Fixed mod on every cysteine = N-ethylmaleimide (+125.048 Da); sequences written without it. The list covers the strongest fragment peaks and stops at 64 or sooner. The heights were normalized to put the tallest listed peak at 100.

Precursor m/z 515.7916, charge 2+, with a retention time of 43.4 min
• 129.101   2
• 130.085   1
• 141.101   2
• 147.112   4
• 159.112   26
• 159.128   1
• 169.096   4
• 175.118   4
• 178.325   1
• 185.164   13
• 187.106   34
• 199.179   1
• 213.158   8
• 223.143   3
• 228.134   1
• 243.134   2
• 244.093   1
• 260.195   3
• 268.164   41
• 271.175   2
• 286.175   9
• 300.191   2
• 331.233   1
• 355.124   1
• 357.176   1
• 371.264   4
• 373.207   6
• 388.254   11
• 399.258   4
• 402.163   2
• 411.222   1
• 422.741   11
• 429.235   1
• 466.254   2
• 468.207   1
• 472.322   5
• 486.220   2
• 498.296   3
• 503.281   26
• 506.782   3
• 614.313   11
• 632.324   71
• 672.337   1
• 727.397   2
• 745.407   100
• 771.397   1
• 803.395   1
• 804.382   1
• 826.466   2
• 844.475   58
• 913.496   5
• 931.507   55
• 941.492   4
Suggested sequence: VSVIEN(+0.98)GALK 0.99
Molecular formula: C45H79N11O16; Intensity explained: 93%; Precursor neutral mass: 1029.569 Da; Residues the ladder does not order: none
Marked peaks: 129.101 [y1-H2O]; 130.085 [y1-NH3]; 147.112 [y1]; 159.112 [a2]; 169.096 [b2-H2O]; 185.164 [internal VI-CO]; 187.106 [b2]; 213.158 [internal VI]; 243.134 [internal IE]; 244.093 [internal N(+0.98)GA]; 260.195 [y2]; 268.164 [b3-H2O]; 286.175 [b3]; 300.191 [internal SVI]; 331.233 [y3]; 357.176 [internal N(+0.98)GAL]; 371.264 [a4]; 373.207 [y7(2+)]; 388.254 [y4]; 399.258 [b4]; 422.741 [y8(2+)]; 429.235 [internal SVIE]; 466.254 [y9(2+)]; 503.281 [y5]; 506.782 [precursor-H2O(2+)]; 614.313 [y6-H2O]; 632.324 [y6]; 727.397 [y7-H2O]; 745.407 [y7]; 826.466 [y8-H2O]; 844.475 [y8]; 913.496 [y9-H2O]; 931.507 [y9]

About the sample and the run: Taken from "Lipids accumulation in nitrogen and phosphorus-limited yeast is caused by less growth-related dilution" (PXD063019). Species in the dataset: Yarrowia lipolytica and Rhodotorula toruloides. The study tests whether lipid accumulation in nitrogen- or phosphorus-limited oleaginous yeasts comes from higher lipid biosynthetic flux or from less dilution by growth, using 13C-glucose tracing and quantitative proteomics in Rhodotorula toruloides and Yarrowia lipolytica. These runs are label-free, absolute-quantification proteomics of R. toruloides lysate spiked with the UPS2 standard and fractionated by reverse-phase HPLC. Sample details: strain: IFO0880; material: cells; method: label-free data-dependent acquisition, Orbitrap Fusion Lumos. Enzyme used for proteolysis: trypsin. The peptide ions were fragmented by HCD.